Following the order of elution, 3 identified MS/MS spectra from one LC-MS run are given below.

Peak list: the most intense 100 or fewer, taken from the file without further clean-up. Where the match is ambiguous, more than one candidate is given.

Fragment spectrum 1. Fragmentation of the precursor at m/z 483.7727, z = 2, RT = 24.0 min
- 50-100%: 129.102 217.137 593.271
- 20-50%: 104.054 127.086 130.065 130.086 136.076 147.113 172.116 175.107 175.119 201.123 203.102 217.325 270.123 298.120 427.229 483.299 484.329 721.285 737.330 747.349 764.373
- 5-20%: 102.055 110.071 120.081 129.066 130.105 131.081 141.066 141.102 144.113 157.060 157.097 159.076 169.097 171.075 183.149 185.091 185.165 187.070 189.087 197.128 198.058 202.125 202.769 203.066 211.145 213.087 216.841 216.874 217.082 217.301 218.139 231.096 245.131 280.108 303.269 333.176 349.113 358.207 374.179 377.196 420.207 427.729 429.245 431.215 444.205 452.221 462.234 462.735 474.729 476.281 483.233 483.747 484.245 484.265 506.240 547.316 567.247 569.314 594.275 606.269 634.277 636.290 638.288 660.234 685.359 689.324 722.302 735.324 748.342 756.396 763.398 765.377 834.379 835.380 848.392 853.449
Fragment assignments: 129.102 is y1-H2O; 130.086 is y1-NH3; 130.105 is y1-H2O iso1; 147.113 is y1; 183.149 is a2; 211.145 is b2; 358.207 is y4; 427.229 is y9(2+); 427.729 is y9(2+) iso1; 429.245 is y5; 685.359 is y7; 756.396 is y8; 763.398 is b8; 853.449 is y9
Sequence: IPAQQAGPGK
Probability correct: 90%
Elemental formula: C42H71N13O13
Precursor mass error: +1.5 ppm
Source protein: Protein piccolo (PCLO, Q9Y6V0)
Observed mass: 965.531 Da
Order taken from the database: G7-P8
Probably mixed in: MIDGESGEK (2+), giving 245.131 is b2; 333.176 is y3; 420.207 is y4; 606.269 is y6; 834.379 is y8

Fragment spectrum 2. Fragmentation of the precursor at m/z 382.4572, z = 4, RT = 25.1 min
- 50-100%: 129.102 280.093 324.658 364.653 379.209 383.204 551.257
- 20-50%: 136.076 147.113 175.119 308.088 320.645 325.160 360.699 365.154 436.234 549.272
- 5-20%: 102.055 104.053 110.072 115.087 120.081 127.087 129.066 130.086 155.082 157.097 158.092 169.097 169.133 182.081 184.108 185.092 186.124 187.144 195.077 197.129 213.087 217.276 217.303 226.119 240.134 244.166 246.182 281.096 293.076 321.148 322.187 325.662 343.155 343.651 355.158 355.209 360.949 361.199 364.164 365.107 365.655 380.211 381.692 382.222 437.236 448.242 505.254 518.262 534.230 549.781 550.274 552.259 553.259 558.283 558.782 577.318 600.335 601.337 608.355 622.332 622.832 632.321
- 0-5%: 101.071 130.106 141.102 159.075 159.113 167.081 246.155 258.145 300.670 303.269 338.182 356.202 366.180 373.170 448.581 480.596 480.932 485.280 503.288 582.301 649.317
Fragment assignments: 101.071 is imm. Q; 102.055 is imm. E; 129.102 is y1-H2O; 130.086 is y1-NH3; 130.106 is y1-H2O iso1; 147.113 is y1; 157.097 is a2; 167.081 is b2-H2O; 185.092 is b2; 246.182 is y2; 300.670 is y5(2+); 356.202 is y6-NH3(2+); 360.699 is y12(4+); 360.949 is y12(4+) iso1; 361.199 is y12(4+) iso2; 448.242 is y11(3+); 448.581 is y11(3+) iso1; 480.596 is y12(3+); 480.932 is y12(3+) iso1; 503.288 is y4; 549.272 is y9-H2O(2+); 558.283 is y9(2+); 558.782 is y9(2+) iso1; 600.335 is y5; 601.337 is y5 iso1; 622.332 is y10(2+); 622.832 is y10(2+) iso1
Sequence: SPVKEEEKPQEVK
Probability correct: 90%
Elemental formula: C66H111N17O24
Precursor mass error: +0.6 ppm
Source protein: Neurofilament heavy polypeptide (NEFH, P12036)
Observed mass: 1525.800 Da
Order taken from the database: E5-K8, Q10-E11

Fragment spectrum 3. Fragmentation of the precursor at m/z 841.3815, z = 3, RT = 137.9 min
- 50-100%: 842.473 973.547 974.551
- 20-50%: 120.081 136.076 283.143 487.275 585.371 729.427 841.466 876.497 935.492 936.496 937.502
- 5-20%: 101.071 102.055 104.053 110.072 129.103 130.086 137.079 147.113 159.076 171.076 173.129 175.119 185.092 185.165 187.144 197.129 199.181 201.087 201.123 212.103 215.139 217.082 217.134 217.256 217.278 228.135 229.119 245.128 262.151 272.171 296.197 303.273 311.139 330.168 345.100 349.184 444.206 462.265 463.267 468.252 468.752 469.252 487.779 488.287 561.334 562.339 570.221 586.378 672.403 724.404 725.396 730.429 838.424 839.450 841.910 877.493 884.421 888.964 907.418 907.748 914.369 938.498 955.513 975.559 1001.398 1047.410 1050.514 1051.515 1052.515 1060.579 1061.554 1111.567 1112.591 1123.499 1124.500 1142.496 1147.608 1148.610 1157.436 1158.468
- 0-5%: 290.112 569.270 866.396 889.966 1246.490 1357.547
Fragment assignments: 102.055 is imm. E; 120.081 is imm. F; 136.076 is imm. Y; 137.079 is imm. Y iso1; 175.119 is y1; 245.128 is y2-NH3; 262.151 is y2; 283.143 is a2; 311.139 is b2; 487.275 is y9(2+); 487.779 is y9(2+) iso1; 585.371 is y5; 586.378 is y5 iso1; 672.403 is y6; 729.427 is y7; 730.429 is y7 iso1; 876.497 is y8; 877.493 is y8 iso1; 973.547 is y9; 974.551 is y9 iso1; 975.559 is y9 iso2; 1001.398 is b10; 1060.579 is y10; 1147.608 is y11; 1148.610 is y11 iso1; 1157.436 is b12-H2O; 1246.490 is b13
Sequence: YFSGGESDTGSSAESSPFGSPLLSR
Probability correct: 99%
Elemental formula: C108H160N28O42
Precursor mass error: -0.7 ppm
Source protein: C2 calcium-dependent domain-containing protein 4C (C2CD4C, Q8TF44)
Observed mass: 2521.123 Da
Order taken from the database: Y1-F2, S3-G10, S11-A13, P21-L23
Probably mixed in: TDLNPDNLQGGDDLDPNYVLSSR (3+), giving 217.082 is b2; 330.168 is b3; 349.184 is y3; 444.206 is b4; 462.265 is y4; 561.334 is y5; 724.404 is y6; 935.492 is y8

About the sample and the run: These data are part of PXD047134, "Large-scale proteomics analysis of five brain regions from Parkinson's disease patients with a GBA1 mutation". Sample: Homo sapiens. Experimental condition: material: brain tissue; clinical group: control. Cleavage enzyme: trypsin. Setup: Q Exactive HF, HCD.